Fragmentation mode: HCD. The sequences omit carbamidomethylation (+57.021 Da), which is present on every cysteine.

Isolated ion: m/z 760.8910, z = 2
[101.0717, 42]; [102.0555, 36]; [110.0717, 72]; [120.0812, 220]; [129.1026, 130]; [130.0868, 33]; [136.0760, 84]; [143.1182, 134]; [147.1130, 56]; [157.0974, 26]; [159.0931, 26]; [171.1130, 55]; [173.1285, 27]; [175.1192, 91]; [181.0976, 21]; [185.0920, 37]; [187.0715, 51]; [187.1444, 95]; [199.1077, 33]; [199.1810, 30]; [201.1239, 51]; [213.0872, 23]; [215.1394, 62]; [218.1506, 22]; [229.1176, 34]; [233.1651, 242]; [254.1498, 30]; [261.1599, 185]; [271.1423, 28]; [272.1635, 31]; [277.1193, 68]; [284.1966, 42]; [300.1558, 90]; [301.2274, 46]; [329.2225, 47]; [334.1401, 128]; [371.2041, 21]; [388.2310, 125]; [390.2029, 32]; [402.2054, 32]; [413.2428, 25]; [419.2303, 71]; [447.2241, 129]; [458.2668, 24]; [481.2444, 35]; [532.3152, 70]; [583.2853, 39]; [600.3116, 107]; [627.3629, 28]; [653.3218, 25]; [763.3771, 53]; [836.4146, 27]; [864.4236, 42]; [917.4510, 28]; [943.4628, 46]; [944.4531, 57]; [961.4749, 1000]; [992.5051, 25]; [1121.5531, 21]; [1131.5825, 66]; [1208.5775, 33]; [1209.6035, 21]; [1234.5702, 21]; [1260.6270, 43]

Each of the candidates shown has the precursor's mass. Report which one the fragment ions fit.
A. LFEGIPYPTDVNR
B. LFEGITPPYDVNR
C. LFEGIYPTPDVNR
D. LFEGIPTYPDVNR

D (LFEGIPTYPDVNR).

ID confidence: 99%
Assignments: immonium E = 102.06, immonium F = 120.08, immonium Y = 136.08, int. GI-CO = 143.12, int. GI = 171.11, y1 = 175.12, int. PT-H2O = 181.10, int. PD-CO = 185.09, int. EG = 187.07, int. PT = 199.11, int. PD = 213.09, a2 = 233.17, b2 = 261.16, int. FE = 277.12, int. EGI = 300.16, int. FEG = 334.14, y3-NH3 = 371.20, y3 = 388.23, b3 = 390.20, a4 = 419.23, b4 = 447.22, y8++ = 481.24, y5-NH3 = 583.29, y5 = 600.31, y6 = 763.38, y7 = 864.42, y8-H2O = 943.46, y8-NH3 = 944.45, y8 = 961.47, y10 = 1131.58, y11 = 1260.63